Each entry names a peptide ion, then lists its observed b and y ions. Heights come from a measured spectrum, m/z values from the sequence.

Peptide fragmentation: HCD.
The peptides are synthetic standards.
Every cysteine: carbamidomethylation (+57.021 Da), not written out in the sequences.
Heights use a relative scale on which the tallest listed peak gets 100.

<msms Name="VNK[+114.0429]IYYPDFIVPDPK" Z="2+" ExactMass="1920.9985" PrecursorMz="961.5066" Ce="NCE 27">
<mz>214.119 244.166 456.245 554.277 555.314 569.341 732.404 815.466 854.951 895.467 911.972 930.493 1027.546 1190.609 1254.615 1353.672 1367.699 1466.757 1678.848</mz>
<intensity>3 69 100 3 16 41 24 9 8 32 6 3 82 47 4 71 4 37 4</intensity>
<annotation>"b2" "y2" "y4" "b8^2" "y5" "b4" "b5" "y7" "y13^2" "b6" "y14^2" "y8" "y9" "y10" "b9" "y11" "b10" "y12" "b13"</annotation>
</msms>

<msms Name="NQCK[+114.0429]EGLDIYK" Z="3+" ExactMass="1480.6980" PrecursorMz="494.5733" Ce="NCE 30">
<mz>147.113 243.109 269.647 310.176 323.142 326.189 387.664 403.139 423.260 538.287 540.290 620.306 651.371 708.393 837.435</mz>
<intensity>60 27 2 100 3 6 3 11 43 85 24 27 30 87 35</intensity>
<annotation>"y1" "b2" "y4^2" "y2" "b4^2" "y5^2" "b5^2" "b3" "y3" "y4" "y8^2" "y9^2" "y5" "y6" "y7"</annotation>
</msms>

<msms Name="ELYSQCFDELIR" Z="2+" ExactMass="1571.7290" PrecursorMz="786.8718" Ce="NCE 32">
<mz>175.119 243.134 288.203 401.287 406.197 476.731 493.229 530.330 540.761 584.277 645.357 665.808 792.425 952.456 1080.514 1167.546 1330.610</mz>
<intensity>31 58 16 19 6 3 2 40 3 1 31 2 49 100 37 96 35</intensity>
<annotation>"y1" "b2" "y2" "y3" "b3" "y7^2" "b4" "y4" "y8^2" "y9^2" "y5" "y10^2" "y6" "y7" "y8" "y9" "y10"</annotation>
</msms>

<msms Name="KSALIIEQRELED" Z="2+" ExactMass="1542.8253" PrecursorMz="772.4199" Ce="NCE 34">
<mz>134.045 216.134 263.087 287.171 400.255 513.340 584.838 626.424 641.380 661.315 705.901 755.466 789.374 883.525 918.416 1031.500 1144.584 1168.668 1257.668 1328.706 1415.738</mz>
<intensity>3 18 2 14 36 29 11 9 8 11 14 3 38 2 48 100 65 2 20 24 24</intensity>
<annotation>"y1" "b2" "y2" "b3" "b4" "b5" "b10^2" "b6" "b11^2" "y5" "b12^2" "b7" "y6" "b8" "y7" "y8" "y9" "b10" "y10" "y11" "y12"</annotation>
</msms>

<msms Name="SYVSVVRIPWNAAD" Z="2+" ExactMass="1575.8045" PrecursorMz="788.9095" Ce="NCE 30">
<mz>134.045 205.082 251.103 276.119 350.171 390.162 396.224 437.203 501.293 536.271 576.241 635.340 651.354 673.294 686.872 722.391 786.378 791.441 904.525 942.479 1001.578 1041.548 1140.616 1187.657 1227.648 1301.700 1326.716 1372.737</mz>
<intensity>8 16 100 6 27 6 2 11 3 5 5 3 11 46 19 6 12 66 82 26 3 47 11 15 65 15 15 5</intensity>
<annotation>"y1" "y2" "b2" "y3" "b3" "y4" "b7^2" "b4" "b9^2" "b5" "y5" "b6" "b11^2" "y6" "b12^2" "b13^2" "y7" "b7" "b8" "y8" "b9" "y9" "y10" "b10" "y11" "b11" "y12" "b12"</annotation>
</msms>

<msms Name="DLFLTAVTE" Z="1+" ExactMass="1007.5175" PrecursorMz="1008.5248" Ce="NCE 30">
<mz>229.118 249.108 348.177 376.187 489.271 520.261 590.318 661.356 760.424 861.472</mz>
<intensity>39 17 4 100 22 4 19 23 7 2</intensity>
<annotation>"b2" "y2" "y3" "b3" "b4" "y5" "b5" "b6" "b7" "b8"</annotation>
</msms>

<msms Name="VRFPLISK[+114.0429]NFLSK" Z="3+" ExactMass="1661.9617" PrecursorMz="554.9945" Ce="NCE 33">
<mz>147.113 202.126 234.145 250.653 256.177 307.195 347.229 363.737 403.245 425.743 469.259 494.297 500.298 525.801 528.322 608.340 613.382 630.869 658.877 726.466 813.498 850.478 937.510 1050.594</mz>
<intensity>10 1 24 6 5 2 8 1 31 3 13 10 2 4 1 25 100 1 2 40 8 13 50 8</intensity>
<annotation>"y1" "b3^2" "y2" "b4^2" "b2" "b5^2" "y3" "b6^2" "b3" "y6^2" "y7^2" "y4" "b4" "y8^2" "b8^2" "y5" "b5" "y10^2" "b10^2" "b6" "b7" "y6" "y7" "y8"</annotation>
</msms>

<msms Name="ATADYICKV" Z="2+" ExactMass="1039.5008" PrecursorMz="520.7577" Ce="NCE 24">
<mz>118.086 173.092 246.181 341.683 359.156 406.212 434.715 462.218 485.239 519.296 522.219 635.304 682.359 795.334 797.386 868.423 923.429 969.471</mz>
<intensity>3 46 14 2 10 23 9 4 15 21 8 5 22 8 41 100 5 7</intensity>
<annotation>"y1" "b2" "y2" "y5^2" "b4" "y3" "y7^2" "b8^2" "y8^2" "y4" "b5" "b6" "y5" "b7" "y6" "y7" "b8" "y8"</annotation>
</msms>

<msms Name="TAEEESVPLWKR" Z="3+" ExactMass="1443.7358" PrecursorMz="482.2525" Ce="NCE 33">
<mz>173.092 175.119 302.135 303.214 350.219 399.753 431.177 443.269 489.293 507.790 560.220 572.311 602.377 636.833 647.252 672.351 699.430 798.498 885.531 1014.573 1143.616</mz>
<intensity>36 11 5 5 40 3 2 3 18 6 1 5 10 7 2 4 100 6 11 7 2</intensity>
<annotation>"b2" "y1" "b3" "y2" "y5^2" "y6^2" "b4" "y7^2" "y3" "y8^2" "b5" "y9^2" "y4" "y10^2" "b6" "y11^2" "y5" "y6" "y7" "y8" "y9"</annotation>
</msms>

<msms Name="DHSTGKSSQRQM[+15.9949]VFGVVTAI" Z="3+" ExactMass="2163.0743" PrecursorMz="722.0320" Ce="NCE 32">
<mz>132.102 203.139 253.093 304.187 340.125 441.173 626.289 680.307 729.841 803.376 831.886 881.420 930.955 981.479 1016.997</mz>
<intensity>29 30 34 9 7 4 3 5 10 9 59 100 32 14 5</intensity>
<annotation>"y1" "y2" "b2" "y3" "b3" "b4" "b6" "b12^2" "b13^2" "b14^2" "b15^2" "b16^2" "b17^2" "b18^2" "b19^2"</annotation>
</msms>

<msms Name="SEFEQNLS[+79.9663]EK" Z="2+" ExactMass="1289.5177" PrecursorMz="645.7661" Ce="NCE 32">
<mz>147.113 217.082 276.155 364.150 443.154 493.193 670.281 927.382 1074.450</mz>
<intensity>13 100 8 17 15 6 9 9 18</intensity>
<annotation>"y1" "b2" "y2" "b3" "y3" "b4" "y5" "y7" "y8"</annotation>
</msms>